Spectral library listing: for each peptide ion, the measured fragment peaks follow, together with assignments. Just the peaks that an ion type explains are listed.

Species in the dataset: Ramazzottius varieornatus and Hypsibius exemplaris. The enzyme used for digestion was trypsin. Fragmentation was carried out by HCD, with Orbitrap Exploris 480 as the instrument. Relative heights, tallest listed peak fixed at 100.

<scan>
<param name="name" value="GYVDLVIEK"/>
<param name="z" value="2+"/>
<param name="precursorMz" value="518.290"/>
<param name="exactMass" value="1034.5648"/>
<mz>193.097 136.076 716.420 221.092 815.490 328.187 389.241 276.156 258.145 601.392 147.113 427.254 488.310 229.119 130.087 129.102 215.103 441.273 213.160 187.108 185.167 548.266</mz>
<RelativeIntensity>100 48 30 29 25 22 18 12 10 10 9 9 7 7 4 4 3 3 3 2 2 2</RelativeIntensity>
<label>"a2" "immonium Y" "y6" "b2" "y7" "int(VDL)" "y3" "y2" "y2-H2O" "y5" "y1" "int(VDLV)" "y4" "int(DL)" "y1-NH3" "y1-H2O" "int(VD)" "int(DLVI)" "int(LV)" "int(VD-CO)" "int(LV-CO)" "b5"</label>
</scan>
Match confidence: high

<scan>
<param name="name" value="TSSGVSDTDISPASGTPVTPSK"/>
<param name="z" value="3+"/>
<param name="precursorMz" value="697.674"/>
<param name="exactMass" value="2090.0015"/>
<mz>628.366 1041.562 873.467 331.199 521.284 850.342 944.509 512.279 786.436 169.097 1128.593 1023.546 256.130 161.092 419.141 1032.447 189.087 314.687 185.092 1050.466 432.210 1110.578 963.429 432.247 404.214 729.416 171.077 157.097 832.339 564.798 501.233 634.272 855.455 234.145 298.178 201.124 768.424 333.143 313.189</mz>
<RelativeIntensity>100 89 79 76 61 60 42 40 36 36 29 29 28 26 23 21 19 17 17 16 15 15 13 13 13 13 12 12 11 11 11 10 9 9 9 8 8 8 8</RelativeIntensity>
<label>"y6" "y11" "y9" "y3" "y11(2+)" "b9" "y10" "y11-H2O(2+)" "y8" "int(PA)" "y12" "y11-H2O" "int(SPA)" "a2" "int(SDTD)" "b11-H2O" "b2" "y6(2+)" "int(SP)" "b11" "b5" "y12-H2O" "b10" "y4" "a5" "y7" "b2-H2O" "y3-H2O(2+)" "b9-H2O" "y12(2+)" "b6-H2O" "b7" "y9-H2O" "y2" "int(ISP)" "int(IS)" "y8-H2O" "b4" "y3-H2O"</label>
</scan>
Match confidence: high

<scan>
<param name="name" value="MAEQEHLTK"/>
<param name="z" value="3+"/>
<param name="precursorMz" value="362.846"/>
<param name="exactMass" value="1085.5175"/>
<mz>173.092 433.723 147.113 129.102 175.090 755.405 201.087 248.160 738.379 627.348 130.086 369.694 498.304 478.253 361.246 251.151 369.200 737.392 240.099 203.085 884.453 395.168 380.193 258.108 442.730 230.150 378.208 866.440 267.110 249.655 223.156</mz>
<RelativeIntensity>100 78 64 59 50 49 49 47 41 40 35 33 33 32 29 21 18 17 17 17 15 12 11 10 10 10 9 9 8 8 7</RelativeIntensity>
<label>"int(AE-CO)" "y7-H2O(2+)" "y1" "y1-H2O" "a2" "y6" "int(AE)" "y2" "y6-NH3" "y5" "y1-NH3" "y6-NH3(2+)" "y4" "y8(2+)" "y3" "int(HL)" "y6-H2O(2+)" "y6-H2O" "int(EQ-H2O)" "b2" "y7" "int(QEH)" "int(EHL)" "int(EQ)" "y7(2+)" "y2-H2O" "y6(2+)" "y7-H2O" "int(EH)" "y4(2+)" "int(HL-CO)"</label>
</scan>
Match confidence: high

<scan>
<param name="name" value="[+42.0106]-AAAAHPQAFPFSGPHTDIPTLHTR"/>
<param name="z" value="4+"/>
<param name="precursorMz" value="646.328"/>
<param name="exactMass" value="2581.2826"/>
<mz>838.430 760.376 823.756 724.415 1060.048 800.414 907.440 716.370 464.224 837.492 1053.563 707.371 627.365 351.177 689.340 789.904 829.421 185.093 800.083 873.414 413.227 280.141 644.340 209.103 362.709 672.851 911.960 276.166 752.719 526.314</mz>
<RelativeIntensity>100 74 67 63 55 38 30 28 26 24 24 24 22 22 21 21 21 20 20 19 19 14 14 13 13 12 11 11 10 10</RelativeIntensity>
<label>"y15(2+)" "b8" "y23(3+)" "y6" "y19(2+)" "y22(3+) iso1" "b9" "y13(2+)" "b5" "y7" "y9" "y6-NH3" "y5" "int(AAAH)" "b7" "y14(2+)" "y15-H2O(2+)" "b2" "y22(3+)" "b17(2+)" "y3" "int(AAH)" "y11(2+)" "int(AH)" "y6(2+)" "y12(2+)" "y16(2+)" "y2" "y20(3+)" "y4"</label>
</scan>
Match confidence: high